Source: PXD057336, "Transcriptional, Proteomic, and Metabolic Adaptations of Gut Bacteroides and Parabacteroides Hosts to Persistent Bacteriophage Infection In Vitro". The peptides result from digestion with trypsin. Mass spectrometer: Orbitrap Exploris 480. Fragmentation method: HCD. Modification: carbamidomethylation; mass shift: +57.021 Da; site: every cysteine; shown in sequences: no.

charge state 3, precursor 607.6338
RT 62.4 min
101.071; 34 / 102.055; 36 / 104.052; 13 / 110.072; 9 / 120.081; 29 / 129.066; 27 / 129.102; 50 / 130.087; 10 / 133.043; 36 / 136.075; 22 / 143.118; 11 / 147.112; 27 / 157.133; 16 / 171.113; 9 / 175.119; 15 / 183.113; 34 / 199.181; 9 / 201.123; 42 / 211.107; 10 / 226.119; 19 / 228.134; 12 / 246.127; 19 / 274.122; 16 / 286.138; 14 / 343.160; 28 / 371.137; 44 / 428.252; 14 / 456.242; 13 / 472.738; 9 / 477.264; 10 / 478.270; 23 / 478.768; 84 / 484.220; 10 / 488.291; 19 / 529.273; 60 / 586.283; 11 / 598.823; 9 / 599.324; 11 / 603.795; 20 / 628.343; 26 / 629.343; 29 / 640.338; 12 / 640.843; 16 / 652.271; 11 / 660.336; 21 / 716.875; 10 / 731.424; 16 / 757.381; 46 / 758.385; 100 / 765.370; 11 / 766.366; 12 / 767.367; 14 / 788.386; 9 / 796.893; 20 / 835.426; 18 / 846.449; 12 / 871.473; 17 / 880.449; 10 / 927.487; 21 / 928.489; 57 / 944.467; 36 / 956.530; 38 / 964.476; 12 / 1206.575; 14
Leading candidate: EVCLLNQENIMDSKK
Certainty: 99%
Close rivals: none
Modifications: only the fixed ones | Error: -0.7 ppm | Matched intensity: 30% | Bond coverage: 8 of 14 | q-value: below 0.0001 | Protein match: Elongation factor Ts (tsf, A0A412XYZ8) | Location: 290-304 | Neutral mass: 1819.880 Da | Stretches of unproven order: E1-V2, N6-Q7, N9-M11, D12-K14
Annotation: y1+ (147.112), y4+ (477.264), y7+ (835.426), y8+ (964.476), y10+ (1206.575), y10++ (603.795), y11++ (660.336), y12++ (716.875), y13++ (796.893), y1-H2O+ (129.102), y1-NH3+ (130.087), y13-NH3++ (788.386), b2-H2O+ (211.107), b3-H2O+ (371.137), b4-H2O+ (484.220), a1+ (102.055), a2+ (201.123), Imm-Q (101.071), Imm-M (104.052), Imm-C(cam) (133.043)
Probably mixed in: GDLGIEVPQER (2+, m/z 606.82): y1+ (175.119), b3+ (286.138), b4+ (343.160), b5+ (456.242), y4+ (529.273), y5+ (628.343), y6+ (757.381), y8+ (927.487)